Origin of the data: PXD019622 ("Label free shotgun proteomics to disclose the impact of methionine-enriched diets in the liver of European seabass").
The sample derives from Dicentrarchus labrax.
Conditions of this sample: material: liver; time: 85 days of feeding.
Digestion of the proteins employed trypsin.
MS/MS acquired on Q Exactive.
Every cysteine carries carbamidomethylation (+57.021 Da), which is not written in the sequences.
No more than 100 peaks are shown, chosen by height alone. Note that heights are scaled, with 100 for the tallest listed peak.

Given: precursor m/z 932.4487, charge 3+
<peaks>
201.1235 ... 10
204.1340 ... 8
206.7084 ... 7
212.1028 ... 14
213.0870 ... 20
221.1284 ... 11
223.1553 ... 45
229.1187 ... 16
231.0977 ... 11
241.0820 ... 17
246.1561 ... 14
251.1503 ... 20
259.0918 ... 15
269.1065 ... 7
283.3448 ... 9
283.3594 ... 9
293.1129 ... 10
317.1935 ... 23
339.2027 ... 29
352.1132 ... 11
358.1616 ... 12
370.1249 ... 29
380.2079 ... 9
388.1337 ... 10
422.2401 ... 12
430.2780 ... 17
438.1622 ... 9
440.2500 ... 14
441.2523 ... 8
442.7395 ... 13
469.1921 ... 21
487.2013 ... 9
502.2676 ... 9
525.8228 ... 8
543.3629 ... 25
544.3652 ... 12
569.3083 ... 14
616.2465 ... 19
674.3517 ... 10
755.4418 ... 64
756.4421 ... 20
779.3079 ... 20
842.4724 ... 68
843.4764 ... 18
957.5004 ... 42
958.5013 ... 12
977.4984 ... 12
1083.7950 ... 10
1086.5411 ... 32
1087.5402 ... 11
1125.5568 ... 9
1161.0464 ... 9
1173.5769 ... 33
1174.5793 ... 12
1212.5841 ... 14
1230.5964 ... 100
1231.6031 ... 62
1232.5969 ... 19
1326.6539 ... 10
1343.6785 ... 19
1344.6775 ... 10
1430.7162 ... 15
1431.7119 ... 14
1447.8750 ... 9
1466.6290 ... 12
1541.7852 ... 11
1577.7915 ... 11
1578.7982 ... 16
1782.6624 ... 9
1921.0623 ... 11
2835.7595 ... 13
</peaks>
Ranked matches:
1. EEEVEYPIQTFSIGSEDSPDIIAAR, probability 0.99
Mods: none | Chemical formula: C122H187N29O46 | Monoisotopic mass: 2794.3185 Da | Precursor mass error: +2.1 ppm | Order taken from the database: P7-T10, P19-D20, A24-R25
Assignments: SI internal at 201.1235 | PD internal at 213.0870 | EV internal at 229.1187 | a2 at 231.0977 | b2-H2O at 241.0820 | y2 at 246.1561 | b2 at 259.0918 | EY internal at 293.1129 | y3 at 317.1935 | PIQ internal at 339.2027 | EEV internal at 358.1616 | b3-H2O at 370.1249 | b3 at 388.1337 | y4 at 430.2780 | PIQT internal at 440.2500 | PIQT internal isotope at 441.2523 | b4-H2O at 469.1921 | b4 at 487.2013 | YPIQ internal at 502.2676 | y5 at 543.3629 | y5 isotope at 544.3652 | b5 at 616.2465 | PIQTFS internal at 674.3517 | y7 at 755.4418 | y7 isotope at 756.4421 | b6 at 779.3079 | y8 at 842.4724 | y8 isotope at 843.4764 | y9 at 957.5004 | y9 isotope at 958.5013 | y10 at 1086.5411 | y10 isotope at 1087.5402 | y11 at 1173.5769 | y11 isotope at 1174.5793 | y12-H2O at 1212.5841 | y12 at 1230.5964 | y12 isotope at 1231.6031 | y12 2nd isotope at 1232.5969 | y13-NH3 at 1326.6539 | y13 at 1343.6785 | y13 isotope at 1344.6775 | y14 at 1430.7162 | y14 isotope at 1431.7119 | y15 at 1577.7915 | y15 isotope at 1578.7982